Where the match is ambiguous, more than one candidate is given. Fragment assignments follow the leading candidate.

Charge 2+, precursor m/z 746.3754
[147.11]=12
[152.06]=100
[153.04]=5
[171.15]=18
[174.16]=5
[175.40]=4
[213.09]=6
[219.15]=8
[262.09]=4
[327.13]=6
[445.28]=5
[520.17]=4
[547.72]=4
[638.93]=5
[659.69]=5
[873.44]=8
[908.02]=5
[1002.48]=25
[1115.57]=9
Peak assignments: {"147.11": "y1", "445.28": "y4", "873.44": "y8", "1002.48": "y9", "1115.57": "y10"}
Top candidate: AGFTLEDNQALGQK [probable, 90%]
Modifications: none; Chemical formula: C64H102N18O23; Explained intensity: 25%; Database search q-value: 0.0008; Observed mass: 1490.736 Da; Order taken from the database: A1-T4, D7-A10, L11-Q13

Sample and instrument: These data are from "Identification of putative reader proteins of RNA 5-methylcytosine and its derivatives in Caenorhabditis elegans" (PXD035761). Organism: Caenorhabditis elegans. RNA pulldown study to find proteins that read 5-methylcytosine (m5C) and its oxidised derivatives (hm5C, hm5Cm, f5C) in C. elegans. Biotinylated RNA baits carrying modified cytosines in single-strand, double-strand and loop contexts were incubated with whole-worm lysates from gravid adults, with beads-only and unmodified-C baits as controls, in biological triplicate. The sample: material: whole worm lysate, RNA bait pulldown; time: gravid adult; medium: NGM plates with E. coli HB101. Proteolysis was carried out with trypsin. The mass spectrometer used for acquisition was Q Exactive. These are deconvoluted peaks, so an ion of higher charge, the precursor included, can appear at its 1+ m/z.